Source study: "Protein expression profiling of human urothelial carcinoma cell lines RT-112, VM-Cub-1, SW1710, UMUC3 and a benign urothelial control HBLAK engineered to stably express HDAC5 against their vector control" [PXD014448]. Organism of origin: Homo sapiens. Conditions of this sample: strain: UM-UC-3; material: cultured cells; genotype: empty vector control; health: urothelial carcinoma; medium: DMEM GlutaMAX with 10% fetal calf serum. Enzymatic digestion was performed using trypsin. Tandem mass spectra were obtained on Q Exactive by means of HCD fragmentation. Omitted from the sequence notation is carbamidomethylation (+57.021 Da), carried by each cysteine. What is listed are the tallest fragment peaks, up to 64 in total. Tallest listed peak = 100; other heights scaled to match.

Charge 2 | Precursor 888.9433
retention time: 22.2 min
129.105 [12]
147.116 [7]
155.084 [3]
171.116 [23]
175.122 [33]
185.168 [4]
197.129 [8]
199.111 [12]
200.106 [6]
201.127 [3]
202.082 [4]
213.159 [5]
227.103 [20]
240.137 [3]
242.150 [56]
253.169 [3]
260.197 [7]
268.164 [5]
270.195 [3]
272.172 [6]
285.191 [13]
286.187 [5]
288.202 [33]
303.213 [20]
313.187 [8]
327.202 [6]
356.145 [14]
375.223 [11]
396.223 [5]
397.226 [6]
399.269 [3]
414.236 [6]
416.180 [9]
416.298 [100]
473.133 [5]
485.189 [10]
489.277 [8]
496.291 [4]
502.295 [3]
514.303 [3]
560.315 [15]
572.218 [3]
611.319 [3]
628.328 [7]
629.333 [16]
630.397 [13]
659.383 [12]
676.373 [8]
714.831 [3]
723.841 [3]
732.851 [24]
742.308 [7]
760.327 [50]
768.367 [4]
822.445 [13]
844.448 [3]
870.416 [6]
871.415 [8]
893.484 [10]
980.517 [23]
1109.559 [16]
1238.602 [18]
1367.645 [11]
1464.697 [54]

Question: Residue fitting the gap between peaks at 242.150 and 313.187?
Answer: The peaks are 71.037 apart, matching alanine (A) with residue mass 71.037.

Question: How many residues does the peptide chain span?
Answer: Residues: 17.

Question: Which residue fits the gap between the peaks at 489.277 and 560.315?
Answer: Gap: 71.038 | Match: alanine (A) | Residue mass: 71.037

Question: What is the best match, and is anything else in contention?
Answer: LGAAPEEESAYVAGEKR
Est. probability: 0.99

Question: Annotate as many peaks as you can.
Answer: 242.150 b3, 1464.697 y13, 732.851 y13²⁺, 980.517 y9, 303.213 y2, 227.103 int(PE), 1238.602 y11, 1109.559 y10, 560.315 y5, 356.145 int(PEE), 822.445 y7, 285.191 a4, 659.383 y6, 1367.645 y12, 485.189 int(PEEE), 893.484 y8, 489.277 y4, 313.187 b4, 286.187 y2-NH3, 768.367 y14²⁺, 723.841 y13-H2O²⁺, 572.218 int(PEEES)

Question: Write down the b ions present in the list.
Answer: b3 and b4.

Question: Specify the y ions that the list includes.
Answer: y2, y4, y5, y6, y7, y8, y9, y10, y11, y12, y13 and y14.

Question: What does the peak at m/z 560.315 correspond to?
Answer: The peak at m/z 560.315 comes from y5, that is, the last 5 residues (AGEKR), charge 1+.

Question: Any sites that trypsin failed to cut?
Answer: It contains 1, located after K16.